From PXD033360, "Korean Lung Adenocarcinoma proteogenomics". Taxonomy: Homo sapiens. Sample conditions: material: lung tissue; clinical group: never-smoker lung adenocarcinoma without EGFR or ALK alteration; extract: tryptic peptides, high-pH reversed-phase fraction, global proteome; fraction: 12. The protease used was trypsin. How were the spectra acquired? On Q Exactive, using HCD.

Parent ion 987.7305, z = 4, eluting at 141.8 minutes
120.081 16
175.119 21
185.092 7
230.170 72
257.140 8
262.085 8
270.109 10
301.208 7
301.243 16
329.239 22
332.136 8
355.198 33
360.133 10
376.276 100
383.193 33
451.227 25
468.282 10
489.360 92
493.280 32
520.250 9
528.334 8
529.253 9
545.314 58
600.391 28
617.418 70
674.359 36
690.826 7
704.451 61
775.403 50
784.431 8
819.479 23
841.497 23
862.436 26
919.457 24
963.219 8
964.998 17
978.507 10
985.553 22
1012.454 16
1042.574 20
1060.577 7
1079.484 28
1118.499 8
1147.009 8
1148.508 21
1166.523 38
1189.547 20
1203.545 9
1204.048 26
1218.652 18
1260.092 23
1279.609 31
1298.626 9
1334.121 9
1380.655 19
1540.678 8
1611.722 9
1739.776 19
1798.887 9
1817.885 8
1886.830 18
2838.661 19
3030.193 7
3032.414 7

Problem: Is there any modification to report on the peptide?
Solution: Yes, the following: a TMT 6/10/11-plex tag on the N-terminus, carbamidomethylation on C8, carbamidomethylation on C12, oxidation on M27 and a TMT 6/10/11-plex tag on K32.

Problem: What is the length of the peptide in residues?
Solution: 32 residues.

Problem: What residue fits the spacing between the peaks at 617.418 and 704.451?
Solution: Measured gap 87.033 versus residue mass 87.032: a match to serine (S).

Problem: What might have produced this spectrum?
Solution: [TMT6plex]-VTDETSGC[Carbamidomethyl]SLTC[Carbamidomethyl]AQFHPDGLIFGTGTM[Oxidation]DSQIK[TMT6plex]
Chance of being right: 99%
Not ruled out: nothing close

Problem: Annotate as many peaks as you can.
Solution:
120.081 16 imm F
175.119 21 none
185.092 7 none
230.170 72 whole tag
257.140 8 none
262.085 8 TC[Carbamidomethyl] internal
270.109 10 PDG internal
301.208 7 none
301.243 16 a1
329.239 22 b1
332.136 8 none
355.198 33 none
360.133 10 C[Carbamidomethyl]AQ internal
376.276 100 y1
383.193 33 PDGL internal
451.227 25 none
468.282 10 none
489.360 92 y2
493.280 32 none
520.250 9 none
528.334 8 none
529.253 9 none
545.314 58 b3
600.391 28 y3-NH3
617.418 70 y3
674.359 36 b4
690.826 7 none
704.451 61 y4
775.403 50 b5
784.431 8 none
819.479 23 y5
841.497 23 none
862.436 26 b6
919.457 24 b7
963.219 8 none
964.998 17 none
978.507 10 none
985.553 22 none
1012.454 16 b16++
1042.574 20 none
1060.577 7 none
1079.484 28 b8
1118.499 8 b18++
1147.009 8 b19++
1148.508 21 b9-H2O
1166.523 38 b9
1189.547 20 none
1203.545 9 b20++
1204.048 26 b20++ isotope
1218.652 18 y10-CH4SO
1260.092 23 b21++
1279.609 31 b10
1298.626 9 none
1334.121 9 none
1380.655 19 b11
1540.678 8 b12
1611.722 9 b13
1739.776 19 b14
1798.887 9 none
1817.885 8 none
1886.830 18 b15
2838.661 19 none
3030.193 7 none
3032.414 7 none

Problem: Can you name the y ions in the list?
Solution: y1, y2, y3, y4 and y5.

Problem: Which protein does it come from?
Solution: Pre-mRNA-processing factor 19 (PRPF19, Q9UMS4), residues 344 to 375.